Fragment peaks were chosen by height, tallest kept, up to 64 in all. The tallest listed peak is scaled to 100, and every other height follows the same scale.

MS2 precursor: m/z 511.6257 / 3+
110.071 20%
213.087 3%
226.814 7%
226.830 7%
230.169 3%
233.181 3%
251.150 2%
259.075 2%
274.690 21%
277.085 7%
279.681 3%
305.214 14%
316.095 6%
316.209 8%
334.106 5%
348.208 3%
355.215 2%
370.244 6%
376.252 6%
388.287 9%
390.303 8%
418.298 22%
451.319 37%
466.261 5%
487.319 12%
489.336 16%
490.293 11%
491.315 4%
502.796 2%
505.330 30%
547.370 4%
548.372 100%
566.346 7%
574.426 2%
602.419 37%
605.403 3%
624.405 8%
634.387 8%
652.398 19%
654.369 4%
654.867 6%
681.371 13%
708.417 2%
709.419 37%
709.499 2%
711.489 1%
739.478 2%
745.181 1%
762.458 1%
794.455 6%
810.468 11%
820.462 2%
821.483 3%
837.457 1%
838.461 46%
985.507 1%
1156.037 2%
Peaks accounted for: 451.319 y1; 548.372 y2; 274.690 y2^2; 348.208 y3^2; 418.298 b1; 505.330 b2; 652.398 b3; 709.419 b4; 838.461 b5; 316.209 y3-CH4SO^2; 487.319 b2-H2O; 634.387 b3-H2O; 390.303 a1; 624.405 a3; 810.468 a5; 490.293 p-CH4SO^3; 259.075 EM[Oxidation]-H2O internal; 277.085 EM[Oxidation] internal; 316.095 GEM[Oxidation]-H2O internal; 334.106 GEM[Oxidation] internal; 305.214 tag ion
Proposed sequence: [TMTpro]-ISFGEM[Oxidation]PK[TMTpro]
Conf.: 99%
Alternative assignments: none
Modified residues: a TMTpro tag on the N-terminus, oxidation on M6 and a TMTpro tag on K8
Chemical formula: C57[13C]14H115N11[15N]4O19S
Explained intensity: 68%
Observed mass: 1531.855 Da

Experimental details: Protein digestion was performed with trypsin. For these measurements the instrument was Orbitrap Fusion Lumos.